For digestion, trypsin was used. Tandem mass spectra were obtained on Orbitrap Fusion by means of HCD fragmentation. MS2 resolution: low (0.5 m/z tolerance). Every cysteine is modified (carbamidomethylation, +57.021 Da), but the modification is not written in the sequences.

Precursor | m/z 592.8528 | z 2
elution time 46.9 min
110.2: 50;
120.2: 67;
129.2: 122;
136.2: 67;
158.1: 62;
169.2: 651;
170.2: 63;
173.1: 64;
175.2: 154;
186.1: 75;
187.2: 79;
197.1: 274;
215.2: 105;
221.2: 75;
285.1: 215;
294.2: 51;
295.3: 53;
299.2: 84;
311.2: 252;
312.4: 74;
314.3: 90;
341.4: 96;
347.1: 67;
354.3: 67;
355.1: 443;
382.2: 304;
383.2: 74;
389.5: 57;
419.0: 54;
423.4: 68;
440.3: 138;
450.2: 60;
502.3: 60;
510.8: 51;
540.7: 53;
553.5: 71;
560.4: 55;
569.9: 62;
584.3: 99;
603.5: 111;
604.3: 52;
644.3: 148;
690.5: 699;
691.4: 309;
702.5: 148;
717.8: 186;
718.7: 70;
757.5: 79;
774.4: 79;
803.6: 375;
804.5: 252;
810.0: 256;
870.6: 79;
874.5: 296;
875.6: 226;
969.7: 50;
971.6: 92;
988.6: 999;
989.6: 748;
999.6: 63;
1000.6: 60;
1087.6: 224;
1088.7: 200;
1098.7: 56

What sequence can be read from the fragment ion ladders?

For the precursor at m/z 592.8528 in charge state 2+, the neutral mass is 1183.691 Da.

y series from the C-terminal end, starting value H2O + H+ (19.018):
y1 175.2: +156.2 = R
y 502.3: +327.1 = residues not identified by this step
y 603.5: +101.2 = T
y 690.5: +87.0 = S
y 803.6: +113.1 = L/I
y 874.5: +70.9 = A
y 988.6: +114.1 = N
y 1087.6: +99.0 = V
From: last y ion; to: whole peptide (MH+); difference: 97.1 = P

b series (read from the N-terminus; start 1.007, a proton):
b2 197.1: +196.1 = possibly P + V (order not shown)
b3 311.2: +114.1 = N
b4 382.2: +71.0 = A

Reading, N- to C-terminus: PVNALST[327.1 Da]R (unresolved stretches are given as masses). Leu and Ile weigh the same, so both are written L.

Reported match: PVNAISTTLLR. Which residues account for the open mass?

327.1 Da is TLL, whose residues add up to 327.216.
Calculated mass 1183.692 Da; observed 1183.691 Da.

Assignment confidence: 0.99
Peak labels: 175.2 (y1); 502.3 (y4); 603.5 (y5); 690.5 (y6); 803.6 (y7); 874.5 (y8); 988.6 (y9); 1087.6 (y10); 197.1 (b2); 311.2 (b3); 382.2 (b4); 158.1 (y1-NH3); 971.6 (y9-NH3); 294.2 (b3-NH3); 169.2 (a2); 354.3 (a4); 383.2 (b4 isotope); 604.3 (y5 isotope); 691.4 (y6 isotope); 804.5 (y7 isotope); 989.6 (y9 isotope)